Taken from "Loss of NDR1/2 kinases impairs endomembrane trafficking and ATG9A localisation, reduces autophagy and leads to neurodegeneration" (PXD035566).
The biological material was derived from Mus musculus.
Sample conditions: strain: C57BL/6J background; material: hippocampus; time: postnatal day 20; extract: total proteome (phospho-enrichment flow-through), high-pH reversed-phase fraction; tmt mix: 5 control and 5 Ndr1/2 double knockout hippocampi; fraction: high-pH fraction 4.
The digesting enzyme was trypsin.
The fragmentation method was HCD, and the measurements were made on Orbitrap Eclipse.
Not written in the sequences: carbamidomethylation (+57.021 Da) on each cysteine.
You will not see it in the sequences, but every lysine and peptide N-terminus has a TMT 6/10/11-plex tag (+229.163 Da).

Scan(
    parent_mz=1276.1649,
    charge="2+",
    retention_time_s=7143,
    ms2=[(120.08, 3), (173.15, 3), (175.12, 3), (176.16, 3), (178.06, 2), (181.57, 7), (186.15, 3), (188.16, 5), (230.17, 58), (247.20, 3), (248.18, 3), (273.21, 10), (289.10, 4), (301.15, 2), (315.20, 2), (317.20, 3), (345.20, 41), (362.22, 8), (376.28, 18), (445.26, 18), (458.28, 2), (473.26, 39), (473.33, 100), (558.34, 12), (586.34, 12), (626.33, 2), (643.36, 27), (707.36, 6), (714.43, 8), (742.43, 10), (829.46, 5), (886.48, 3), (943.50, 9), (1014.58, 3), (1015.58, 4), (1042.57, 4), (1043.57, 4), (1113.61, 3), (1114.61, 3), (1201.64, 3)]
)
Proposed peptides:
1. DQIGVSGGVASFVCQATGDPK | 0.99
Modified residues: only the fixed ones
Elemental formula: C104[13C]8H181N27[15N]2O36S
Bond coverage: 12 of 20
Protein: Receptor-type tyrosine-protein phosphatase S (Ptprs, B0V2N1)
Protein positions: 41-61
Assigned peaks: 120.08 = imm. F, 230.17 = whole tag, 289.10 = internal CQ, 301.15 = internal QAT, 317.20 = a1, 345.20 = b1, 376.28 = y1, 445.26 = a2, 473.26 = b2, 473.33 = y2, 558.34 = a3, 586.34 = b3, 643.36 = b4, 714.43 = a5, 742.43 = b5, 829.46 = b6, 886.48 = b7, 943.50 = b8, 1014.58 = a9, 1015.58 = a9 isotope, 1042.57 = b9, 1043.57 = b9 isotope, 1113.61 = b10, 1114.61 = b10 isotope